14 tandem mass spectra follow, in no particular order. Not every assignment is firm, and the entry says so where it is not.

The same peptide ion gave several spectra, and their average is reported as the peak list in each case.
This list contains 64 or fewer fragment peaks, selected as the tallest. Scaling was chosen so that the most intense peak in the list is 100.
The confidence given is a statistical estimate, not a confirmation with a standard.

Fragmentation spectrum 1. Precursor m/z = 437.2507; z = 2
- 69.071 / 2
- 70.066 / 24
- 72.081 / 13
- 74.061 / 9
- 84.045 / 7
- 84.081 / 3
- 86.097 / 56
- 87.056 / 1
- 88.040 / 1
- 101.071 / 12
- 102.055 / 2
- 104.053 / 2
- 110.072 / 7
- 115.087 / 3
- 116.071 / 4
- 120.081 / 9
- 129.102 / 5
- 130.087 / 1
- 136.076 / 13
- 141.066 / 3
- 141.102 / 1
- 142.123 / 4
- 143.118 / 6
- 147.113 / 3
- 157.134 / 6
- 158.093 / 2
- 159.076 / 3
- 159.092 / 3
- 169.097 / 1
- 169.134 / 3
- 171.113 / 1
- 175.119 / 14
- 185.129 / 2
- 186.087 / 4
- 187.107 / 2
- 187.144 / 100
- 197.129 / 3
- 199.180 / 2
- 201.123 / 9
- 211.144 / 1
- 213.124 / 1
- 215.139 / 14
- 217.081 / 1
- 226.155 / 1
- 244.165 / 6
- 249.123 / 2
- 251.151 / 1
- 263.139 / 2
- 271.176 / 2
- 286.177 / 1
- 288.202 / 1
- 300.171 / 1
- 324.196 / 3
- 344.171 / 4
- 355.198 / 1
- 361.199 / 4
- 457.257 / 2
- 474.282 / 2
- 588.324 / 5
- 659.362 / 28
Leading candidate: TIANLWR
Chance of being right: 99%
Calculated mass: 872.4868 Da
Matched intensity: 61%
Protein's organism: Escherichia coli
Marked peaks:
187.144 → a2
86.097 → immonium L/I
659.362 → y5
215.139 → b2
175.119 → y1
74.061 → a1
157.134 → IA-CO internal
588.324 → y4
186.087 → AN internal
344.171 → y2-NH3
361.199 → y2
159.092 → immonium W
197.129 → b2-H2O
185.129 → IA internal
158.093 → y1-NH3
474.282 → y3
457.257 → y3-NH3
286.177 → b3
300.171 → LW internal
87.056 → immonium N

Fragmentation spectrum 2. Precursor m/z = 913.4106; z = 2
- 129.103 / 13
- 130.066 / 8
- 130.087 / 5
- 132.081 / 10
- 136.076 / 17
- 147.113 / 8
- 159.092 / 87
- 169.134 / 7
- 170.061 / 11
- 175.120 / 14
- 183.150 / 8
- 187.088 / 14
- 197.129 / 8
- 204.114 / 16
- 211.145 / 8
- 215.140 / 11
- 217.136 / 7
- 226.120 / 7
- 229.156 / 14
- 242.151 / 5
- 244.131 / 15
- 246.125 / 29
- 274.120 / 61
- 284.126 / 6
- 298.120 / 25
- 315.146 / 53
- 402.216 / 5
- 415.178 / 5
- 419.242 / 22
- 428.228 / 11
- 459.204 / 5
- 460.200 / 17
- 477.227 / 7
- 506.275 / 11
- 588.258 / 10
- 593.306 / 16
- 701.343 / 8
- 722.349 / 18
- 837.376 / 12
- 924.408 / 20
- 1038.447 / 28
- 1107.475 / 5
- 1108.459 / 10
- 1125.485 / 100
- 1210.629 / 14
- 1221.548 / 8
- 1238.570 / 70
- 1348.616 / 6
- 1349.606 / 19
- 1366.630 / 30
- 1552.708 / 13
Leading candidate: SWWQLSNSDESSPFR
Chance of being right: 99%
Calculated mass: 1824.8067 Da
Matched intensity: 74%
Marked peaks:
1125.485 → y10
159.092 → immonium W
1238.570 → y11
274.120 → b2
315.146 → WQ internal
1366.630 → y12
246.125 → a2
1038.447 → y9
419.242 → y3
924.408 → y8
1349.606 → y12-NH3
722.349 → y6
460.200 → b3
593.306 → y5
175.120 → y1
1552.708 → y13
837.376 → y7
428.228 → WQL internal
506.275 → y4
588.258 → b4
1108.459 → y10-NH3
701.343 → b5
1221.548 → y11-NH3
1348.616 → y12-H2O
242.151 → QL internal
1107.475 → y10-H2O
402.216 → y3-NH3

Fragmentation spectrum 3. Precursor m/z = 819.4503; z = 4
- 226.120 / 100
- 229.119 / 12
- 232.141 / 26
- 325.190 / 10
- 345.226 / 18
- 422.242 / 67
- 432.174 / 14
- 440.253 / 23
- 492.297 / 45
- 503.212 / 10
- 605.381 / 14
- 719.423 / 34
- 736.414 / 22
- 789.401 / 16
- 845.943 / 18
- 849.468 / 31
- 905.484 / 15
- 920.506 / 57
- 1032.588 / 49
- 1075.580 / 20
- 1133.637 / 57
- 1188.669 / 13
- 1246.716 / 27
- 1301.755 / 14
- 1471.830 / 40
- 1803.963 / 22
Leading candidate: SSQEAGIGIIHQELNLIPQLTIAENIFLGR
Chance of being right: 90%
Calculated mass: 3273.7721 Da
Matched intensity: 71%
Protein's organism: Escherichia coli
Marked peaks:
226.120 → PQ internal
1133.637 → y10
1032.588 → y9
492.297 → y4
1471.830 → y13
719.423 → y6
1246.716 → y11
232.141 → y2
440.253 → PQLT internal
736.414 → y13^2
1803.963 → b17
845.943 → b16^2
345.226 → y3
789.401 → b15^2
1301.755 → y23^2
605.381 → y5
432.174 → b4
503.212 → b5

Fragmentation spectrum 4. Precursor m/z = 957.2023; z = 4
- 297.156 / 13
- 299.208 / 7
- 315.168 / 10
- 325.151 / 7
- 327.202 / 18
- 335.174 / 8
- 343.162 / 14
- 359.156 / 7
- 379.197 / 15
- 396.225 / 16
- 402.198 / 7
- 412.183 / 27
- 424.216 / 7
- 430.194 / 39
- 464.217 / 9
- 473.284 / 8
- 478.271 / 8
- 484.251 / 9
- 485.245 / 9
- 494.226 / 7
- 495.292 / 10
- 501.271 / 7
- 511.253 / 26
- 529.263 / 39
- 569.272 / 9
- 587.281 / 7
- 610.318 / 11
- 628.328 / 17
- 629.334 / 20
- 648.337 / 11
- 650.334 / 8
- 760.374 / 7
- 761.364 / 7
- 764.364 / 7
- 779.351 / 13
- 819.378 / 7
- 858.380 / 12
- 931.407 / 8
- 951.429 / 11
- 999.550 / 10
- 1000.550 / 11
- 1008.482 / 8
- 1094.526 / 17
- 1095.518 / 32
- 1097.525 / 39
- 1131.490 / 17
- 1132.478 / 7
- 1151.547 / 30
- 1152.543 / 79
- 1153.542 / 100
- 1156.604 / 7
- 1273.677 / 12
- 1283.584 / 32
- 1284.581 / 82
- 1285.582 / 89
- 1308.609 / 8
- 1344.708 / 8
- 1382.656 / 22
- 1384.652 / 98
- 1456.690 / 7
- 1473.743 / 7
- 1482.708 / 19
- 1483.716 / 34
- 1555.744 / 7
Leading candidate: TADWIVDLGPEGGSGGGEILVSGTPETVAEC(cam)EASHTAR
Chance of being right: 60%
Could also be: something else (40%)
Marked peaks:
1131.490 → y10
779.351 → y14^2
858.380 → y16^2
951.429 → y18^2
484.251 → y4
569.272 → b5-H2O
931.407 → y8
1132.478 → y10 iso1
587.281 → b5
1456.690 → y30^2

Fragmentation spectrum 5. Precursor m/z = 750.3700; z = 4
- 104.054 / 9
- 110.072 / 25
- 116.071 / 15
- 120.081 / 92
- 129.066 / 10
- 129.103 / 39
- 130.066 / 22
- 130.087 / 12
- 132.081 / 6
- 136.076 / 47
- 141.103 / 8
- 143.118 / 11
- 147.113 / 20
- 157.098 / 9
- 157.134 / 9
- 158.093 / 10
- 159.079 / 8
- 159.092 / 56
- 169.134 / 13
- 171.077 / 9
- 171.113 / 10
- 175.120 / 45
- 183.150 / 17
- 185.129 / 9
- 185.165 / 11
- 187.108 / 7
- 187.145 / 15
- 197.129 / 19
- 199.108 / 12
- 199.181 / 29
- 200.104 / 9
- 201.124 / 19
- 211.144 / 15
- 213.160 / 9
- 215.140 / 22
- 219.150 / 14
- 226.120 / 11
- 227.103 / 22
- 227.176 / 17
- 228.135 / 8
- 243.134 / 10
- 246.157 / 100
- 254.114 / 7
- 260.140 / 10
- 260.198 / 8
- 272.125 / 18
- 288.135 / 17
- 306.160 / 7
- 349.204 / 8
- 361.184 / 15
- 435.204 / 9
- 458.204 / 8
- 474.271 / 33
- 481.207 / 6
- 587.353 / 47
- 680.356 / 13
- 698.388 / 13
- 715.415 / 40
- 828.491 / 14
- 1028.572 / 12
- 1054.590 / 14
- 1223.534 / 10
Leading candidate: STTWFVGADWLAEHIDDPEIQIIDAR
Chance of being right: 90%
Calculated mass: 2997.4509 Da
Matched intensity: 67%
Protein's organism: Escherichia coli
Marked peaks:
246.157 → y2
120.081 → immonium F
159.092 → immonium W
587.353 → y5
175.120 → y1
715.415 → y6
129.103 → VG-CO internal
474.271 → y4
199.181 → II-CO internal
110.072 → immonium H
215.140 → EI-CO internal
227.103 → PE internal
272.125 → b3-H2O
227.176 → II internal
288.135 → TW internal
361.184 → y3
828.491 → y7
1054.590 → y9
698.388 → y6-NH3
199.108 → PE-CO internal
158.093 → y1-NH3
129.066 → GA internal
260.140 → TW-CO internal
243.134 → EI internal
157.134 → LA-CO internal
157.098 → VG internal
435.204 → TWF internal
185.129 → LA internal
171.077 → b2-H2O
458.204 → b4-H2O
228.135 → VGA internal
349.204 → y6-H2O^2
481.207 → HIDD internal

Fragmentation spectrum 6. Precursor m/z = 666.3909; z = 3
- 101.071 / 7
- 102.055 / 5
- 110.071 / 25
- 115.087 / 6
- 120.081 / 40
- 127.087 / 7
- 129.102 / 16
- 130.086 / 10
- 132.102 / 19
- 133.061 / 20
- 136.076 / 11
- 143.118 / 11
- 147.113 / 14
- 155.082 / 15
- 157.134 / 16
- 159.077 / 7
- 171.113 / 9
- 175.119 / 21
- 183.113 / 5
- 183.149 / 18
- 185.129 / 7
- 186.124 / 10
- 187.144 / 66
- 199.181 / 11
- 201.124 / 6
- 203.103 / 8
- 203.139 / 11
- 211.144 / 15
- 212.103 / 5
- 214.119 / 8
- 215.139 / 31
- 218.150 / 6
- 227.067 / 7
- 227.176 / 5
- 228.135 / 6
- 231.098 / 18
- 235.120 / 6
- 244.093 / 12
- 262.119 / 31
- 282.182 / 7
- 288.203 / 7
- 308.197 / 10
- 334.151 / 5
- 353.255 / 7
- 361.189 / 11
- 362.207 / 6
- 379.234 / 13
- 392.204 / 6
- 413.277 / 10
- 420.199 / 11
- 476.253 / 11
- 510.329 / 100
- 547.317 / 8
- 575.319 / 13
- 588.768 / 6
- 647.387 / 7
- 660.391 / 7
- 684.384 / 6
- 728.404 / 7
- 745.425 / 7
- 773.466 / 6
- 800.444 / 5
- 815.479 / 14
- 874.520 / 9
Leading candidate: TLFNVLGPLINPAHPPLAL
Chance of being right: 99%
Calculated mass: 1996.1510 Da
Matched intensity: 70%
Protein's organism: Escherichia coli
Marked peaks:
510.329 → y5
187.144 → a2
120.081 → immonium F
262.119 → FN internal
215.139 → b2
110.071 → immonium H
132.102 → y1
183.149 → PL-CO internal
211.144 → PL internal
155.082 → GP internal
815.479 → y8
575.319 → b5
379.234 → PPLA internal
203.139 → y2
143.118 → LG-CO internal
361.189 → FNV internal
476.253 → b4
420.199 → NPAH internal
199.181 → LI-CO internal
186.124 → NV-CO internal
413.277 → y4
308.197 → PPL internal
171.113 → LG internal
547.317 → a5
214.119 → NV internal
127.087 → GP-CO internal
660.391 → p-H2O^3
185.129 → y2-H2O
728.404 → b7-NH3
647.387 → y6
745.425 → b7
282.182 → PLA internal
235.120 → HP internal
362.207 → b3
228.135 → IN internal
212.103 → NP internal
227.176 → LI internal

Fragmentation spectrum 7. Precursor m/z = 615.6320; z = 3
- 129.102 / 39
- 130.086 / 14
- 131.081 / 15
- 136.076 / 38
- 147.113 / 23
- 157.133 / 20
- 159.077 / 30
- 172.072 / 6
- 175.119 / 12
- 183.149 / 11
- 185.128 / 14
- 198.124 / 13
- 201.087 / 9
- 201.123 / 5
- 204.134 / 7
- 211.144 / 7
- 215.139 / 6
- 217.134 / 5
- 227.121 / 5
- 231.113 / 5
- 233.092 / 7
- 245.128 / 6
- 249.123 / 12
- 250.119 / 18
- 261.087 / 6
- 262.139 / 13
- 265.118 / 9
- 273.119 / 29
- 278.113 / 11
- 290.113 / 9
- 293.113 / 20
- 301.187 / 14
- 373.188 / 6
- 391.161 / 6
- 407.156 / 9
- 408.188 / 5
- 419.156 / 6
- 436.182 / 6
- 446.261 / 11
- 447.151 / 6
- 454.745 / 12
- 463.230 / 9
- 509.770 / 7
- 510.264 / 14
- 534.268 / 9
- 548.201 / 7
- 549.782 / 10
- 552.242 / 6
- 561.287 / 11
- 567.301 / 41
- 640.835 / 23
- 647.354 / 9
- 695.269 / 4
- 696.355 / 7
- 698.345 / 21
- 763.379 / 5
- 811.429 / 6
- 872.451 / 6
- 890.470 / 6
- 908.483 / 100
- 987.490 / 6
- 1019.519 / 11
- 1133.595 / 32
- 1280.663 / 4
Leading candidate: TGNYEFPQPLHDALDK
Chance of being right: 99%
Calculated mass: 1843.8741 Da
Matched intensity: 82%
Marked peaks:
908.483 → y8
567.301 → y10^2
129.102 → y1-H2O
136.076 → immonium Y
1133.595 → y10
159.077 → b2
273.119 → b3
640.835 → y11^2
147.113 → y1
698.345 → y6
293.113 → YE internal
157.133 → AL-CO internal
250.119 → NY-CO internal
131.081 → a2
130.086 → y1-NH3
185.128 → AL internal
510.264 → y9-NH3^2
262.139 → y2
454.745 → y8^2
561.287 → y5
278.113 → NY internal
446.261 → y4
183.149 → PL-CO internal
1019.519 → y9-NH3
265.118 → YE-CO internal
647.354 → PLHDAL internal
407.156 → NYE internal
463.230 → PLHD internal
534.268 → PLHDA internal
211.144 → PL internal
509.770 → y9-H2O^2
548.201 → b5-NH3
696.355 → y12-H2O^2
419.156 → b4-NH3
890.470 → y8-H2O
811.429 → y7
436.182 → b4
245.128 → FP internal
172.072 → GN internal
373.188 → FPQ internal
217.134 → FP-CO internal
408.188 → a4
695.269 → b6-NH3
1280.663 → y11

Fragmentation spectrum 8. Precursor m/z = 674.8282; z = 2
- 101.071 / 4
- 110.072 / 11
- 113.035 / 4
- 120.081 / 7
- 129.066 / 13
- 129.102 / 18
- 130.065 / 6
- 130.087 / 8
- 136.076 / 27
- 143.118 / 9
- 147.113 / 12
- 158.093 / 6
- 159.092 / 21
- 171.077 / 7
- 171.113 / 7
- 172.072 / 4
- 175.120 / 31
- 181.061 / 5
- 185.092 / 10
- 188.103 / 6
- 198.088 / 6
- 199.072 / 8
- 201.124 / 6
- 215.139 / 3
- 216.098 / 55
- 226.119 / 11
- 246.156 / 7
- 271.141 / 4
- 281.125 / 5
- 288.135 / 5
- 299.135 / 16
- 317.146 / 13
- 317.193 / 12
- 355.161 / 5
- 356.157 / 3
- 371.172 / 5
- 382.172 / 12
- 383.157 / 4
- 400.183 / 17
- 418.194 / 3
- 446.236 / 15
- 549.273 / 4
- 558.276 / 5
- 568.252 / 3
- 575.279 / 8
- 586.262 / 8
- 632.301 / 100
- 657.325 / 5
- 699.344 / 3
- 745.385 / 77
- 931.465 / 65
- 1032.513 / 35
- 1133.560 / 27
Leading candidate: TNTTWLGEEAAR
Chance of being right: 99%
Calculated mass: 1347.6419 Da
Matched intensity: 73%
Protein's organism: Escherichia coli
Marked peaks:
632.301 → y6
745.385 → y7
931.465 → y8
216.098 → b2
1032.513 → y9
175.120 → y1
1133.560 → y10
159.092 → immonium W
400.183 → b4-H2O
299.135 → b3-H2O
446.236 → y4
317.146 → b3
317.193 → y3
143.118 → LG-CO internal
575.279 → y5
586.262 → b5-H2O
199.072 → b2-NH3
246.156 → y2
171.113 → LG internal
198.088 → b2-H2O
158.093 → y1-NH3
188.103 → a2
288.135 → TW internal
558.276 → y10-H2O^2
699.344 → b6-H2O
418.194 → b4

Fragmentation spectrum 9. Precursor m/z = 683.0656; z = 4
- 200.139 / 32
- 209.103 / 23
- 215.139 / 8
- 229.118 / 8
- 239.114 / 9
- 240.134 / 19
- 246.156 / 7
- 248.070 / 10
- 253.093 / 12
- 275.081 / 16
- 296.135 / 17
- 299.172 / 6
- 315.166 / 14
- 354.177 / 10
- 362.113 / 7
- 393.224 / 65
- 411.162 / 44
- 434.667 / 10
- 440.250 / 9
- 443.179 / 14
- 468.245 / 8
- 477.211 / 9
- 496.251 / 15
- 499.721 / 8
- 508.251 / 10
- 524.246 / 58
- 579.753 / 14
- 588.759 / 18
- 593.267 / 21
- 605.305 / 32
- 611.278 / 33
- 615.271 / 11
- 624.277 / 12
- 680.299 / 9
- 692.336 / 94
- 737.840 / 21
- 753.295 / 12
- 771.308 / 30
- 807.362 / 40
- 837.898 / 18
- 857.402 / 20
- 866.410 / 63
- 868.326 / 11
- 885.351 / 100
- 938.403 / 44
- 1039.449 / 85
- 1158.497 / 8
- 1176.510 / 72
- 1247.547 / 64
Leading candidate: TGHDISC(cam)NLGSLNIAHTMDSPDFAR
Chance of being right: 99%
Calculated mass: 2728.2333 Da
Matched intensity: 92%
Protein's organism: Escherichia coli
Marked peaks:
885.351 → b8
692.336 → y6
1039.449 → y9
1176.510 → y10
393.224 → y3
1247.547 → y11
866.410 → y16^2
524.246 → b5
938.403 → y8
411.162 → b4
807.362 → y7
611.278 → b6
605.305 → y5
771.308 → b7
209.103 → AH internal
593.267 → b6-H2O
737.840 → y13^2
857.402 → y16-H2O^2
837.898 → y15^2
588.759 → y10^2
296.135 → b3
275.081 → C(cam)N internal
496.251 → a5
315.166 → SLN internal
579.753 → y10-H2O^2
443.179 → b8^2
253.093 → HD internal
753.295 → b7-H2O
624.277 → y11^2
868.326 → b8-NH3
615.271 → y11-H2O^2
248.070 → SC(cam) internal
434.667 → b8-NH3^2
508.251 → y4
239.114 → HT internal
499.721 → b9^2
1158.497 → y10-H2O
229.118 → DI internal
246.156 → y2
362.113 → SC(cam)N internal
299.172 → NIA internal

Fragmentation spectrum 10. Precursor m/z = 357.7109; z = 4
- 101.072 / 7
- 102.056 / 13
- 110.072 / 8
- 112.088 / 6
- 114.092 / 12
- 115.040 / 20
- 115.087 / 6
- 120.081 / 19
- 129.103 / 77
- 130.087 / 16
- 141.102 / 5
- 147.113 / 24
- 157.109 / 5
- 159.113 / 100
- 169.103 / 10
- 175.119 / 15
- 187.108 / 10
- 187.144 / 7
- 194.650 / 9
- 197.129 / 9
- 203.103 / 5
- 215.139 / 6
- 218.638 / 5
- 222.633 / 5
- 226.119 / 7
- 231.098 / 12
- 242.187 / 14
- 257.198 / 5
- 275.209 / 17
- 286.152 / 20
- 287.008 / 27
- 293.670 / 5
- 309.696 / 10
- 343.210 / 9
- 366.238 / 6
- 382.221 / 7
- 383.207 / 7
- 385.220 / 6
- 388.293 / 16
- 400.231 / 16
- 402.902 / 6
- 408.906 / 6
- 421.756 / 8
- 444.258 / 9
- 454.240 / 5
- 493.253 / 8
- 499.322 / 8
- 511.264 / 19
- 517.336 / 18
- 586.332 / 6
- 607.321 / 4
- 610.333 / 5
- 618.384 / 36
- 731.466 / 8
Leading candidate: SVREPQLTELKK
Chance of being right: 99%
Calculated mass: 1426.8144 Da
Matched intensity: 71%
Protein's organism: Escherichia coli
Marked peaks:
159.113 → a2
129.103 → y1-H2O
618.384 → y5
147.113 → y1
286.152 → RE internal
511.264 → REPQ internal
517.336 → y4
275.209 → y2
388.293 → y3
130.087 → y1-NH3
242.187 → LK internal
102.056 → immonium E
231.098 → TE internal
187.108 → b2
309.696 → y5^2
197.129 → LT-H2O internal
194.650 → y3^2
343.210 → b3
731.466 → y6
499.322 → y4-H2O
421.756 → y7-NH3^2
226.119 → PQ internal
187.144 → LT-CO internal
383.207 → REP internal
101.072 → immonium Q
215.139 → LT internal
366.238 → y6^2
385.220 → VRE internal
112.088 → immonium R-NH3
203.103 → TE-CO internal
257.198 → y2-H2O
454.240 → b4-H2O

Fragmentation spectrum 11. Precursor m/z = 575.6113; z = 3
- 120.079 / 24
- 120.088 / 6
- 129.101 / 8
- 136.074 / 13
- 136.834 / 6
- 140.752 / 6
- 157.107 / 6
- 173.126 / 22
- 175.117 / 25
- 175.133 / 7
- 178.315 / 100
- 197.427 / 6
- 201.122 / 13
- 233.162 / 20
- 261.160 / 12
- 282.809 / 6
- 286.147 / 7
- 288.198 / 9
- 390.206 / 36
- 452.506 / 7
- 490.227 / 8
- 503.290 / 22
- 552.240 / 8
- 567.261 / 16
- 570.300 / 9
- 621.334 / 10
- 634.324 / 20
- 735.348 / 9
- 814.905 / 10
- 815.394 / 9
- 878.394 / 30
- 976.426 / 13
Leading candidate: TVLGSM(ox)ELDEMLSQR
Chance of being right: 90%
Calculated mass: 1723.8121 Da
Matched intensity: 36%
Protein's organism: Escherichia coli
Marked peaks:
390.206 → y3
878.394 → y7
175.117 → y1
173.126 → a2
503.290 → y4
634.324 → y5
201.122 → b2
286.147 → y2-NH3
157.107 → y1-H2O

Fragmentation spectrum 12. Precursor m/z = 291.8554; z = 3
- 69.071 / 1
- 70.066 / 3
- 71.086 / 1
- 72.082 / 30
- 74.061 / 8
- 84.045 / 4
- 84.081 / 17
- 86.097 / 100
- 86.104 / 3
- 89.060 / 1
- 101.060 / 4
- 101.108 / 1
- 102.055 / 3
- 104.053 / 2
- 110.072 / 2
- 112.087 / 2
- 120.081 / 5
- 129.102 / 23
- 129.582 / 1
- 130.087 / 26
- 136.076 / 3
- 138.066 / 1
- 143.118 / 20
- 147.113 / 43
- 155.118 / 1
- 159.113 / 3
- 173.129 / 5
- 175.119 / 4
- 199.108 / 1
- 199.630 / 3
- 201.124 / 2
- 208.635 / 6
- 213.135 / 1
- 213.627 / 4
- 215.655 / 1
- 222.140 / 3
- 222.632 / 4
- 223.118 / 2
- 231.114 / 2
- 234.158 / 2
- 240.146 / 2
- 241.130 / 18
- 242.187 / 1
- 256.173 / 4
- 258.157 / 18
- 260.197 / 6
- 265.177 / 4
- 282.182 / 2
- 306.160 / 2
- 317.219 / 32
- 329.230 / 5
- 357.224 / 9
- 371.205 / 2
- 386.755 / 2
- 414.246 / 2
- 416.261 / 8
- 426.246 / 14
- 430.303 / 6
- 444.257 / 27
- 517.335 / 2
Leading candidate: TRVSLGLK
Chance of being right: 99%
Calculated mass: 872.5444 Da
Matched intensity: 82%
Protein's organism: Escherichia coli
Marked peaks:
86.097 → immonium L/I
147.113 → y1
317.219 → y3
72.082 → immonium V
444.257 → b4
130.087 → y1-NH3
129.102 → y1-H2O
258.157 → b2
241.130 → b2-NH3
84.081 → immonium K-NH3
426.246 → b4-H2O
357.224 → b3
74.061 → y1^2
416.261 → a4
260.197 → y2
430.303 → y4
173.129 → SL-CO internal
329.230 → a3
213.627 → b4-H2O^2
256.173 → RV internal
222.632 → b4^2
159.113 → y3^2
517.335 → y5
112.087 → immonium R-NH3
386.755 → y7^2
240.146 → b2-H2O
201.124 → SL internal
129.582 → b2^2
215.655 → y4^2
101.108 → immonium K
242.187 → y2-H2O

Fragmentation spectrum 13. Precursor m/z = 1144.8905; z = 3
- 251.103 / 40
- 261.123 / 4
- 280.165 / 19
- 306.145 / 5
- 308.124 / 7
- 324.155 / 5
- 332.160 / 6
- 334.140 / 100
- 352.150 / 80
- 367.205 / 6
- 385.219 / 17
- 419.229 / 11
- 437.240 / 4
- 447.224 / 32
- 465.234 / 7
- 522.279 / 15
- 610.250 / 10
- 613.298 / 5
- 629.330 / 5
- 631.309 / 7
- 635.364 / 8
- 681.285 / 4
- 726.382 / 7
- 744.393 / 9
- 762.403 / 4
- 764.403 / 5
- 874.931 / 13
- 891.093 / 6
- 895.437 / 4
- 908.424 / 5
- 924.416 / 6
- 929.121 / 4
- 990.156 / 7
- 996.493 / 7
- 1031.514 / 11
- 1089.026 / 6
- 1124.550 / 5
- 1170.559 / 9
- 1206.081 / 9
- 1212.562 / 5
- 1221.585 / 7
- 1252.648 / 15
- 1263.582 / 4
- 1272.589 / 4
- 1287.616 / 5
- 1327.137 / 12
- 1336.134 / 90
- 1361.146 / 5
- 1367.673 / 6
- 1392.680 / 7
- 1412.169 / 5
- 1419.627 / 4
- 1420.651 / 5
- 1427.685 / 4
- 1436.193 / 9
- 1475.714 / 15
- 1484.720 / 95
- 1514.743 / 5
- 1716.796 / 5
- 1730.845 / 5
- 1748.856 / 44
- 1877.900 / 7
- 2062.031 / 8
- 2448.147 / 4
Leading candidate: SYTLPSLPYAYDALEPHFDKQTMEIHHTK
Chance of being right: 99%
Calculated mass: 3431.6496 Da
Matched intensity: 85%
Protein's organism: Escherichia coli
Marked peaks:
334.140 → b3-H2O
1484.720 → y25^2
1336.134 → y22^2
352.150 → b3
1748.856 → y14
251.103 → b2
447.224 → b4-H2O
385.219 → y3
1252.648 → y10
1475.714 → y25-H2O^2
522.279 → y4
874.931 → y14^2
1327.137 → y22-H2O^2
1031.514 → y17^2
610.250 → PYAYD internal
744.393 → b7-H2O
1436.193 → y24^2
1170.559 → y19^2
1206.081 → y20^2
2062.031 → y17
635.364 → y5
996.493 → y8
465.234 → b4
631.309 → b6-H2O
1877.900 → y15
1392.680 → y23^2
332.160 → PYA internal
1367.673 → y11
1089.026 → y18^2
367.205 → y3-H2O
1287.616 → y21^2
1514.743 → y12
764.403 → y6
629.330 → PSLPYA internal
1124.550 → y9
1730.845 → y14-H2O
324.155 → a3
437.240 → a4
762.403 → b7
1427.685 → y24-NH3^2
261.123 → PY internal
681.285 → PYAYDA internal

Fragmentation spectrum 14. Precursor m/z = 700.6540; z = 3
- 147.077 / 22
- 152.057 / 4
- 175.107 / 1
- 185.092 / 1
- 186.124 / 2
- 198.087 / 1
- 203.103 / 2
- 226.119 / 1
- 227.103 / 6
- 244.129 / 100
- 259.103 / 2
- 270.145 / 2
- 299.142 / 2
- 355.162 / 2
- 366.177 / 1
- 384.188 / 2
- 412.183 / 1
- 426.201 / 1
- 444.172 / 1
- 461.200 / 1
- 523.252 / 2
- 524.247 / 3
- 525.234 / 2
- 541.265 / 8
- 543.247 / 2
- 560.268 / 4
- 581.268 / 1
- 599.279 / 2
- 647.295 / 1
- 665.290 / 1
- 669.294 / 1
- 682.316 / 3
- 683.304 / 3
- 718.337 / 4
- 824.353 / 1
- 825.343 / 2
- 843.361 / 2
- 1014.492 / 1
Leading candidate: TTSGNVSAPAQSSQDGAPAEPQ
Chance of being right: 90%
Calculated mass: 2098.9403 Da
Matched intensity: 84%
Protein's organism: Escherichia coli
Marked peaks:
244.129 → y2
147.077 → y1
541.265 → y5
227.103 → y2-NH3
718.337 → b8
560.268 → b6
543.247 → b6-NH3
384.188 → PAQS internal
599.279 → PAQSSQ internal
355.162 → y3-H2O
203.103 → b2
259.103 → SGN internal
523.252 → y5-H2O
175.107 → a2
444.172 → b5-NH3
1014.492 → b11
461.200 → b5
226.119 → y2-H2O
647.295 → b7
426.201 → y4-H2O
185.092 → b2-H2O

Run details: The sample derives from Escherichia coli. Peptide fragmentation: HCD.